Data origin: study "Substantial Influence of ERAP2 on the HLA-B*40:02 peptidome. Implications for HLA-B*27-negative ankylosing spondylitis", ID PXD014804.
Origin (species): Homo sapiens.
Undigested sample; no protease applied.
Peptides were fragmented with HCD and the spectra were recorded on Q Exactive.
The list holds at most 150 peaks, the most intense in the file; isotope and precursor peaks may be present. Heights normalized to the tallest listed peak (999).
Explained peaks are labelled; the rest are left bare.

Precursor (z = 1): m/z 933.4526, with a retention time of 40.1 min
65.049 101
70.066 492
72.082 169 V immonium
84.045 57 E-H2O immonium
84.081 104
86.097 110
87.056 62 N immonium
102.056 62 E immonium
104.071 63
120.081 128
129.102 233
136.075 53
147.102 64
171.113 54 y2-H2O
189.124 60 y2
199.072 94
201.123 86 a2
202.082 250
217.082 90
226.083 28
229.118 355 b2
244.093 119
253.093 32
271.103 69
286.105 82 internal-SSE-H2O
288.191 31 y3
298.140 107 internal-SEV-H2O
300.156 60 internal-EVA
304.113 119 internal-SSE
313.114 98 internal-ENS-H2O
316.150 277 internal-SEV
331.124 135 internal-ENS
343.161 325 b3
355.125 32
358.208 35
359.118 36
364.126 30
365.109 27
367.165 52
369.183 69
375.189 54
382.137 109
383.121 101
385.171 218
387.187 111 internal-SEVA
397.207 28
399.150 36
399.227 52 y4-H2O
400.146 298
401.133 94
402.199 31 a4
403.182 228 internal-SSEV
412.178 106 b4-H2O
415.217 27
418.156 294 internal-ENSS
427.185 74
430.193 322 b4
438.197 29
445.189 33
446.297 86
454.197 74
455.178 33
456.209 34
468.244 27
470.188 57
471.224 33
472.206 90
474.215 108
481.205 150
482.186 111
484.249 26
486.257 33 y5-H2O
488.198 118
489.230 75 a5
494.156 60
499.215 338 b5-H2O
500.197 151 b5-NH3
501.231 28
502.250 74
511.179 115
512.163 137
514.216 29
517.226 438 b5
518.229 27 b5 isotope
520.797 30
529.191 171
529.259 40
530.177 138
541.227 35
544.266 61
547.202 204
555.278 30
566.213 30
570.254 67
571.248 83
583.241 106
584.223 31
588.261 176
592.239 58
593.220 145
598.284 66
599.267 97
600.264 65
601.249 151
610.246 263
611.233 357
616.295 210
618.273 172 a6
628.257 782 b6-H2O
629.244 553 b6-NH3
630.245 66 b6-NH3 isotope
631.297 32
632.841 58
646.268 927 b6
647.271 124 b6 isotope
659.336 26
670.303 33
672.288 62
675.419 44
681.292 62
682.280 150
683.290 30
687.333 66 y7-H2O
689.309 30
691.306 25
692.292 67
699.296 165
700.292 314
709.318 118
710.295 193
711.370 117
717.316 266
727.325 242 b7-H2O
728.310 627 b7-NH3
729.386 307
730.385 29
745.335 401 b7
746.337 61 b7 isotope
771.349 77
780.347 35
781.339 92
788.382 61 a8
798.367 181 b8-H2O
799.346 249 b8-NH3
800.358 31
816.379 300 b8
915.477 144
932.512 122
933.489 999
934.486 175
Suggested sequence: VENSSEVAV - 99%
PTMs: none | Molecular formula: C38H64N10O17 | Calculated monoisotopic mass: 932.4451 Da | Explained intensity: 45% | Bonds covered: 7 of 8 | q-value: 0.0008 | Neutral mass: 932.445 Da